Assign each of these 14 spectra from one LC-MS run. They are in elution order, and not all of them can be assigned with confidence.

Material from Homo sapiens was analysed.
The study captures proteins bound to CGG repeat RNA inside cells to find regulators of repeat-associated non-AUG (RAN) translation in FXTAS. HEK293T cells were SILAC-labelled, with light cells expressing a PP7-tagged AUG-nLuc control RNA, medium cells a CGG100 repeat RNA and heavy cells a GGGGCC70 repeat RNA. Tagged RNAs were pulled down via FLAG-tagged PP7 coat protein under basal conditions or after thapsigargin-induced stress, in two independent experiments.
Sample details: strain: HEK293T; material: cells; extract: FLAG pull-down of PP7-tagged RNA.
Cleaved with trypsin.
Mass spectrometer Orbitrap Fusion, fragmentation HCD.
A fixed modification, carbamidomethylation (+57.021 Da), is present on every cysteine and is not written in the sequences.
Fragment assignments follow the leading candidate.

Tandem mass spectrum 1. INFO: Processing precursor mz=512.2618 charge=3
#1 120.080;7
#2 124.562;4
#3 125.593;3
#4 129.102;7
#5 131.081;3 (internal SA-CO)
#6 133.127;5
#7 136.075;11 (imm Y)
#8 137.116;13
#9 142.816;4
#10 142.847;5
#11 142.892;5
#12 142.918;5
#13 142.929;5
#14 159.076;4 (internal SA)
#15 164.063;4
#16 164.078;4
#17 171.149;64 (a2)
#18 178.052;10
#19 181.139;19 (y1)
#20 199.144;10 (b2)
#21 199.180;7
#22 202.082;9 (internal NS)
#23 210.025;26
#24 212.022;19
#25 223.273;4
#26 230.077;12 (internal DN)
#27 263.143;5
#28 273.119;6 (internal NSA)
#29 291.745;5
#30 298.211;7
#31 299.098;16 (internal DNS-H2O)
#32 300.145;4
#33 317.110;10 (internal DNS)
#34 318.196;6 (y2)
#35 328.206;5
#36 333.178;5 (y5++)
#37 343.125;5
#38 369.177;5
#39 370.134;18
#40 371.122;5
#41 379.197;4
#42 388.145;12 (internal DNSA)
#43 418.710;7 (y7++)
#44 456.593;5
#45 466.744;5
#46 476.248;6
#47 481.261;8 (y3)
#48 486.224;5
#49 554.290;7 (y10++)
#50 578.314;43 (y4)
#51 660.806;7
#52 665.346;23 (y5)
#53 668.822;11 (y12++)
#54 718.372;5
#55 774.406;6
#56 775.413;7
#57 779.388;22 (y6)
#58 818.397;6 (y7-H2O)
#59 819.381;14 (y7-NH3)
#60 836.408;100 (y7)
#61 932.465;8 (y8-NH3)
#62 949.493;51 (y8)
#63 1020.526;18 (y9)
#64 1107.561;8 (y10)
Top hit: VVDNSALGNSPYHR[Label:13C(6)] [near certain]
Backbone bonds with an ion: 11 of 13

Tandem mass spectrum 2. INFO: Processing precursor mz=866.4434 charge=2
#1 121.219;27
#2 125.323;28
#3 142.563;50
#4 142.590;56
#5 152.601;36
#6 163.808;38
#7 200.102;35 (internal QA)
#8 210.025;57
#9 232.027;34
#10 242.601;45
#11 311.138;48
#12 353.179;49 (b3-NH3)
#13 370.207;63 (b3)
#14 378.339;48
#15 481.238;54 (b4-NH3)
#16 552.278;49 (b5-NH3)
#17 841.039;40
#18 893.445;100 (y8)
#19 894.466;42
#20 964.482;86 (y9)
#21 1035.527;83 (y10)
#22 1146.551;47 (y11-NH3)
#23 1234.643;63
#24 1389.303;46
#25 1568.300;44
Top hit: QLQQAQAAGAEQEVEK[Label:2H(4)] [very likely]
Backbone bonds with an ion: 4 of 15

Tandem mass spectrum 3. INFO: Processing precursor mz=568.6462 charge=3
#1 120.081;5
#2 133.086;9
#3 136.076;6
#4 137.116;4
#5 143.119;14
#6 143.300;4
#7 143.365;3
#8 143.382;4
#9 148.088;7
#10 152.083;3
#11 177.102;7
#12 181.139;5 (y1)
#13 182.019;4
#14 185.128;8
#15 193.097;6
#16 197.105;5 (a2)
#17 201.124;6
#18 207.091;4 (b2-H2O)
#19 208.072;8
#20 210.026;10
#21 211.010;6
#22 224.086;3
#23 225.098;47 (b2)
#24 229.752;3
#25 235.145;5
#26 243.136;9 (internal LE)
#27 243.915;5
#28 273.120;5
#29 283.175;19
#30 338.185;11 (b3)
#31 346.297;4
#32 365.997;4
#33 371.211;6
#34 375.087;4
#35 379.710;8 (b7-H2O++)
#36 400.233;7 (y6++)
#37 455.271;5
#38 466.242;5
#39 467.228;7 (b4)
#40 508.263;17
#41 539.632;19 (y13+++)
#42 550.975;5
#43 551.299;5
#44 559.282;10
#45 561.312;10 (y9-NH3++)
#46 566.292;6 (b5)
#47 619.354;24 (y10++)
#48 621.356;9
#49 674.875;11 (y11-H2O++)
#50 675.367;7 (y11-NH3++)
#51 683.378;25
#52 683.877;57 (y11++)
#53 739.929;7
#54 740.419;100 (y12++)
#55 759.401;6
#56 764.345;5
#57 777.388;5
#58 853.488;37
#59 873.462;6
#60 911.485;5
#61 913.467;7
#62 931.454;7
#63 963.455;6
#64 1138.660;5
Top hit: SHLEVPLEENVNR[Label:13C(6)]R[Label:13C(6)] [very likely]
Backbone bonds with an ion: 7 of 13

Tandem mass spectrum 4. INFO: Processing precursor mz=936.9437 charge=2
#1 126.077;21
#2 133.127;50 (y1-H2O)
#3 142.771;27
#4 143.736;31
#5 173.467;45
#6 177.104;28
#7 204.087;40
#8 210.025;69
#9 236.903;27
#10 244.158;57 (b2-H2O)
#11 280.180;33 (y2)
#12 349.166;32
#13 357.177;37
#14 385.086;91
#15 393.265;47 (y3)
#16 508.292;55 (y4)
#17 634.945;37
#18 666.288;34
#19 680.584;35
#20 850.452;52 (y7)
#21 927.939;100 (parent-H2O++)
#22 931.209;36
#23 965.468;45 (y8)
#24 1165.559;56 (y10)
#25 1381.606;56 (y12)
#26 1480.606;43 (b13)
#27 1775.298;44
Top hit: K[Label:2H(4)]ETESEAEDNLDDLEK[Label:2H(4)] [very likely]
Backbone bonds with an ion: 7 of 15

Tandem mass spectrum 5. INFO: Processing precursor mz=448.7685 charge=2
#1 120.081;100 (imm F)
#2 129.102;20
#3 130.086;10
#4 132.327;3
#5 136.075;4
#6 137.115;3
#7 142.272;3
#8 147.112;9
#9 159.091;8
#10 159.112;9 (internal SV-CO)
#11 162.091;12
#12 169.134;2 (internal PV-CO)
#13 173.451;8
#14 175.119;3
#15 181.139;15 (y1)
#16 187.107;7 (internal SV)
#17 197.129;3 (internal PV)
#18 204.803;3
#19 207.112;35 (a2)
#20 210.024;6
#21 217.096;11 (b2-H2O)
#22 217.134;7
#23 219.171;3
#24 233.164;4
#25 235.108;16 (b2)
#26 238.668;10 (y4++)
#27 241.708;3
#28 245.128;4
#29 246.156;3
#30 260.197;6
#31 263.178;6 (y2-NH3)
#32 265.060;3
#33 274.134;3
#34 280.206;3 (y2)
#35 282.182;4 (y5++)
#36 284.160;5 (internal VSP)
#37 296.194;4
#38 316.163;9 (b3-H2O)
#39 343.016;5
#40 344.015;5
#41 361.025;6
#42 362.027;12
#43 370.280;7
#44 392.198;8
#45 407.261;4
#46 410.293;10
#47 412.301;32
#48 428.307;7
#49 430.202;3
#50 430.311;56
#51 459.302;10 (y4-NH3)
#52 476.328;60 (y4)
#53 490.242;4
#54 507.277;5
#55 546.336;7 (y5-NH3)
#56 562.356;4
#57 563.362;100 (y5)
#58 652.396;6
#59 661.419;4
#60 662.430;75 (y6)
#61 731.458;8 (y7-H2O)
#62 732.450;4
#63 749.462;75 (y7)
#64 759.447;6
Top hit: FSVSPVVR[Label:13C(6)] [near certain]
Backbone bonds with an ion: 6 of 7

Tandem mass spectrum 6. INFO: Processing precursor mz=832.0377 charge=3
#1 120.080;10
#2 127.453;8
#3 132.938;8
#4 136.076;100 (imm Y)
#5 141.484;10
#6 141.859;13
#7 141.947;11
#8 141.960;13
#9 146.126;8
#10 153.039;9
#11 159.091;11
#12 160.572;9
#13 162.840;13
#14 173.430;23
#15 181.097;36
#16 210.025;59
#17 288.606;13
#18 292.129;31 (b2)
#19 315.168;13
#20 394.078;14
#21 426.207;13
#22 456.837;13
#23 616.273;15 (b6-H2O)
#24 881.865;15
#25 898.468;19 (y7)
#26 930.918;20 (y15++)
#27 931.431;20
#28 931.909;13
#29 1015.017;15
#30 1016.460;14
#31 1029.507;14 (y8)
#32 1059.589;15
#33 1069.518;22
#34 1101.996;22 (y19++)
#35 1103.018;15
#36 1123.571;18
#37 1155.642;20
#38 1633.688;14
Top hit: YQGDGIVEDEEETMENNEEK[Label:2H(4)]K[Label:2H(4)] [toss-up]

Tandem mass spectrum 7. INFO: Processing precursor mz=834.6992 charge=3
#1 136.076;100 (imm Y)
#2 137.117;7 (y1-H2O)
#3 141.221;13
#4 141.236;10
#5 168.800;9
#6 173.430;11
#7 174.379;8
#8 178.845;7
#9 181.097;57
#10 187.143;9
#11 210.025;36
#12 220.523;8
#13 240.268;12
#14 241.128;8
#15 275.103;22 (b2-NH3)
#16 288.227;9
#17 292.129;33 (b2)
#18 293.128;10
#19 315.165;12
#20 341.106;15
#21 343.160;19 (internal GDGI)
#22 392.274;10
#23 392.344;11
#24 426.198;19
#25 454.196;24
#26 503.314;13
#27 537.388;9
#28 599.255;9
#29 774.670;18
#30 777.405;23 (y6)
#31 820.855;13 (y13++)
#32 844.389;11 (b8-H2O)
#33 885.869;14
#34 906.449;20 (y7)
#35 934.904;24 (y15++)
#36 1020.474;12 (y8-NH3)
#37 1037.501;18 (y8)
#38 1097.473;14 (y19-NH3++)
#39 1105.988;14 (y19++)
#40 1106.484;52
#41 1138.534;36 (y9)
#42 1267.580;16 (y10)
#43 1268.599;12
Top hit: YQGDGIVEDEEETMENNEEK[Label:13C(6)15N(2)]K[Label:13C(6)15N(2)] [very likely]
Backbone bonds with an ion: 8 of 20

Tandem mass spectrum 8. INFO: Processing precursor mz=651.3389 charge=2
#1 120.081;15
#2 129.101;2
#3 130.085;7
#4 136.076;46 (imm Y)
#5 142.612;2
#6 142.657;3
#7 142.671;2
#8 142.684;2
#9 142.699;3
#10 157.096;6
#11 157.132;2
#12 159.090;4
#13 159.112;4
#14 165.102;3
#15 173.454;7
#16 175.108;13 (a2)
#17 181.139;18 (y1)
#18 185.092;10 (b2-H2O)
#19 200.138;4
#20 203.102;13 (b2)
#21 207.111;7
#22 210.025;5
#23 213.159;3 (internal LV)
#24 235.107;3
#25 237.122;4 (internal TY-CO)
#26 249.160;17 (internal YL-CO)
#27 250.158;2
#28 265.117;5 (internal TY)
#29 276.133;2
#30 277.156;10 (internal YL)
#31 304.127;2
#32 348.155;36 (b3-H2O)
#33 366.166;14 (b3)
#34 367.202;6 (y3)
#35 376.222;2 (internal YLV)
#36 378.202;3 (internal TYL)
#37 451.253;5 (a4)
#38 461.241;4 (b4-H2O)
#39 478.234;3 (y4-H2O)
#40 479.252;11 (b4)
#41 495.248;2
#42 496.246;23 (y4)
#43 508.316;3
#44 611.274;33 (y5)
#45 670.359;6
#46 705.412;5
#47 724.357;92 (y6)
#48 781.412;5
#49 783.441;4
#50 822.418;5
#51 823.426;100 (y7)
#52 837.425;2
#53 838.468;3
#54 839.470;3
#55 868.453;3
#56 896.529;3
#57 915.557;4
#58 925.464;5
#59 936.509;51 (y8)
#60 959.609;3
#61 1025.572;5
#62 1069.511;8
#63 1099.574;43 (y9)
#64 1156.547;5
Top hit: TTYLVLDEADR[Label:13C(6)] [near certain]
Backbone bonds with an ion: 8 of 10

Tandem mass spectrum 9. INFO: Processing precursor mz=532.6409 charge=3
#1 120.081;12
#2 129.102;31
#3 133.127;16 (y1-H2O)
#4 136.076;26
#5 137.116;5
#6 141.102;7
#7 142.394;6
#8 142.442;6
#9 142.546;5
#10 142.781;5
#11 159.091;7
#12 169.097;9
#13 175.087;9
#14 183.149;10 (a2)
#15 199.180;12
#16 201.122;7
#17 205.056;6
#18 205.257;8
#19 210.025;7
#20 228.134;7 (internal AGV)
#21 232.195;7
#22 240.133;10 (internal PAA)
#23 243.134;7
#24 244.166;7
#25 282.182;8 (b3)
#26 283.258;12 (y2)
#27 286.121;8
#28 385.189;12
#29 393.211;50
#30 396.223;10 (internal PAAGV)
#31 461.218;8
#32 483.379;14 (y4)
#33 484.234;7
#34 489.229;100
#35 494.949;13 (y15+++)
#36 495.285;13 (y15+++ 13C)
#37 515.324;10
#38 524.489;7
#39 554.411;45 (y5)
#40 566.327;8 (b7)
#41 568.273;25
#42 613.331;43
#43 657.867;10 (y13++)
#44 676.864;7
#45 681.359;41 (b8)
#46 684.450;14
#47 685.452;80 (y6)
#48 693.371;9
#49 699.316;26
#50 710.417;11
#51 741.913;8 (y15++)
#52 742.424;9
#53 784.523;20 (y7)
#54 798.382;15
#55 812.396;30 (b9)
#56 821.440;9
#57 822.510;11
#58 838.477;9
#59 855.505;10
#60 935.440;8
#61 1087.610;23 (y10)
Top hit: LPAAGVGDMVMATVK[Label:2H(4)]K[Label:2H(4)] [near certain]
Backbone bonds with an ion: 10 of 15

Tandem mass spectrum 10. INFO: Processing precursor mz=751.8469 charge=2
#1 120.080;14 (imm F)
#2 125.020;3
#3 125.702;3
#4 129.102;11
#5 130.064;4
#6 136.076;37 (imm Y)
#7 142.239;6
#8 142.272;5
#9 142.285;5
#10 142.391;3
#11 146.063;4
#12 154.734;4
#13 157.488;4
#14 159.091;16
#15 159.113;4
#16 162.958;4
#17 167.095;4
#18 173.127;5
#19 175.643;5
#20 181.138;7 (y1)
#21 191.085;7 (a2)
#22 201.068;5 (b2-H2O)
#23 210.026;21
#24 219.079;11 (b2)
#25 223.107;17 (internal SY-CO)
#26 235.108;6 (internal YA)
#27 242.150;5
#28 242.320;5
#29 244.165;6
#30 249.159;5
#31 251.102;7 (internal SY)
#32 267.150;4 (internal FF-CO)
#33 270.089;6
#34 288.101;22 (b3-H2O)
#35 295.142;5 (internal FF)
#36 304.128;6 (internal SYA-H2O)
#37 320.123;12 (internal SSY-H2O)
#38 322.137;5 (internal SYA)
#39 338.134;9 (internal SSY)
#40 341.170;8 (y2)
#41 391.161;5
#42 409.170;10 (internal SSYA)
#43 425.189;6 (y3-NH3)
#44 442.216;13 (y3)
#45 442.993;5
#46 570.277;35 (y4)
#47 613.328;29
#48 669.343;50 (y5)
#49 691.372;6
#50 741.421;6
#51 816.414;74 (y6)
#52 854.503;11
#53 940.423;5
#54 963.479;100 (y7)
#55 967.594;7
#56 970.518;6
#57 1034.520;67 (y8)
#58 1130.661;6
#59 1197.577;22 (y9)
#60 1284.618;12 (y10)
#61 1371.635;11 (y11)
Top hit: MSSYAFFVQTCR[Label:13C(6)] [near certain]
Backbone bonds with an ion: 11 of 11

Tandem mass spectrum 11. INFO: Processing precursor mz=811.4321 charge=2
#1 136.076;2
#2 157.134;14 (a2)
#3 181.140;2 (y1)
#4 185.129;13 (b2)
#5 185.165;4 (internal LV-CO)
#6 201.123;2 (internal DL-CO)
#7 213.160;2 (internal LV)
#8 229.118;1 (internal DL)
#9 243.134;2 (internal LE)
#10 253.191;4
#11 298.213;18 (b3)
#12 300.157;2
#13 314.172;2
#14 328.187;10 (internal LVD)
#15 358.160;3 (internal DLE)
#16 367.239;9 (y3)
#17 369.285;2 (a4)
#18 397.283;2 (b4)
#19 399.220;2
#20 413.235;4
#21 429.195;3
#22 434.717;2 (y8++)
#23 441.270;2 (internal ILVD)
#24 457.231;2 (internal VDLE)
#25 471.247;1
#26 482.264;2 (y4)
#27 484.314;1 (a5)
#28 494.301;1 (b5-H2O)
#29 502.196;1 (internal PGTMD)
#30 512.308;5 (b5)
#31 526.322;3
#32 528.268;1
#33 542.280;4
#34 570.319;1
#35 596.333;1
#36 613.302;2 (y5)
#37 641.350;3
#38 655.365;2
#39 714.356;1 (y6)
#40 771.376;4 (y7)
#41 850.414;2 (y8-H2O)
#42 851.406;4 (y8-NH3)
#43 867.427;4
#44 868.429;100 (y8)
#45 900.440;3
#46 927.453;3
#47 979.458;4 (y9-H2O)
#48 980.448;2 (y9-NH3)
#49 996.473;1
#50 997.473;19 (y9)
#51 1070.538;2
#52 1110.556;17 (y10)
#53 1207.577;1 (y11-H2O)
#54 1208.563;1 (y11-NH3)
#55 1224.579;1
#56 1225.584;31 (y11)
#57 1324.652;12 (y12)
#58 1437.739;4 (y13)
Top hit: AILVDLEPGTMDSVR[Label:13C(6)] [near certain]
Backbone bonds with an ion: 12 of 14

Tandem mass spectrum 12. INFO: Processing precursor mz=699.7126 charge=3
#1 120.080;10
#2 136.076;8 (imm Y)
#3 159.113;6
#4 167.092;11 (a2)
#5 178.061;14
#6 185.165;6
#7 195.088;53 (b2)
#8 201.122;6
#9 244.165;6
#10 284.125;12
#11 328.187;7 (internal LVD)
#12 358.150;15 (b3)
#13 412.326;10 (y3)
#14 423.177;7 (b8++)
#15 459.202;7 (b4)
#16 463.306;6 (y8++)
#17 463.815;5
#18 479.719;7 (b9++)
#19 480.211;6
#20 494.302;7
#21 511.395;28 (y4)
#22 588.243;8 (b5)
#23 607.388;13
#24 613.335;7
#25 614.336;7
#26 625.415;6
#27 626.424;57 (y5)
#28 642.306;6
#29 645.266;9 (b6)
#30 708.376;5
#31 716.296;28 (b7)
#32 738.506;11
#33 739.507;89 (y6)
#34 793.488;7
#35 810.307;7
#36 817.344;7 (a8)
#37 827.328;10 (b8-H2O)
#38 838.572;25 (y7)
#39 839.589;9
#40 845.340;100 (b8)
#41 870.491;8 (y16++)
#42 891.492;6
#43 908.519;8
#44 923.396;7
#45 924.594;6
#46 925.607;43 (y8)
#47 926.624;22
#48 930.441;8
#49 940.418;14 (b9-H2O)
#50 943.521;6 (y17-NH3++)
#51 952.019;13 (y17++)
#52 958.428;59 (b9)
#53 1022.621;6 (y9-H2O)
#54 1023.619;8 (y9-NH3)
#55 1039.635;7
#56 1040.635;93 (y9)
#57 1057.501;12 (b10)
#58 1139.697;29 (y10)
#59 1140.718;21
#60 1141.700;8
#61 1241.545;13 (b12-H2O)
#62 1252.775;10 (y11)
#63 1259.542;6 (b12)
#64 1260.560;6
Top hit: GHYTEGAELVDSVLDVVR[Label:13C(6)]K[Label:2H(4)] [near certain]
Backbone bonds with an ion: 15 of 18

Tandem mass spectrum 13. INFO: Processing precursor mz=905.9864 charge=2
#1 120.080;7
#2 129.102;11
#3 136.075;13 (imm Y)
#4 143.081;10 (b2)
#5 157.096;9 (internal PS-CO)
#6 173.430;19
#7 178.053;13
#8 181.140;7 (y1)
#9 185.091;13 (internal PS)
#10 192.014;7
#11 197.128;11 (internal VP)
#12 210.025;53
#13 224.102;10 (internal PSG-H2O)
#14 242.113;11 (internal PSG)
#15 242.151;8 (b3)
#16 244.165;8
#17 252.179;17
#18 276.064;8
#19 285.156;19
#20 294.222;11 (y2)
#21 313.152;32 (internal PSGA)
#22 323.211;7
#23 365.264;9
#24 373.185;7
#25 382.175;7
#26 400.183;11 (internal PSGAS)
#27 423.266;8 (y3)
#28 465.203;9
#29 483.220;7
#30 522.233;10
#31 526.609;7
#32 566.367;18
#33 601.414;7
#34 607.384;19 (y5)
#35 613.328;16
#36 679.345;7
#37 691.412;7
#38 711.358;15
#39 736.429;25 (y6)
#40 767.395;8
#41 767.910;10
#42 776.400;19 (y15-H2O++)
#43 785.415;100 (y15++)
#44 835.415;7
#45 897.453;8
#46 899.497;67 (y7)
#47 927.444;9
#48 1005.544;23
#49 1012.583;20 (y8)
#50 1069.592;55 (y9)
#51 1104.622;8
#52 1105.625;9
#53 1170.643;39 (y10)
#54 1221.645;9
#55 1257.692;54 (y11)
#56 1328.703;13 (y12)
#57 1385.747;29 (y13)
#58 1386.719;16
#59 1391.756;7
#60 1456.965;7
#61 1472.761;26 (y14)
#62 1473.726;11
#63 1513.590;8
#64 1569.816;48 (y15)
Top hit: AAVPSGASTGIYEALELR[Label:13C(6)] [near certain]
Backbone bonds with an ion: 15 of 17

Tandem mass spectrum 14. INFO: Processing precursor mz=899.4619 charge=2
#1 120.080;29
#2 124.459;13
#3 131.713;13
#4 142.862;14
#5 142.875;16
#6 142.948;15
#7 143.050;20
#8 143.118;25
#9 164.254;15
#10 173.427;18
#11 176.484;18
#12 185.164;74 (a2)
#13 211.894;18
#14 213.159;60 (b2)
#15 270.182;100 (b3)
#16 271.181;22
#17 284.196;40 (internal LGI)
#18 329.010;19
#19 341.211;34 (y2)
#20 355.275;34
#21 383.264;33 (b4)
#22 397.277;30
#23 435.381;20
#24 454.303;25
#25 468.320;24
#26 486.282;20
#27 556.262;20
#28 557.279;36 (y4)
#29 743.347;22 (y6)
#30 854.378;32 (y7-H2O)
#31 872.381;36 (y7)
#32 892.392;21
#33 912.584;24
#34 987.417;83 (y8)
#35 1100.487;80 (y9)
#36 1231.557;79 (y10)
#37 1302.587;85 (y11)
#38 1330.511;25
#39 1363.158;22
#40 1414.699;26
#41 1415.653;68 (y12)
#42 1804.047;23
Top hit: VLGILAMIDEGETDWK[Label:13C(6)15N(2)] [near certain]
Backbone bonds with an ion: 11 of 15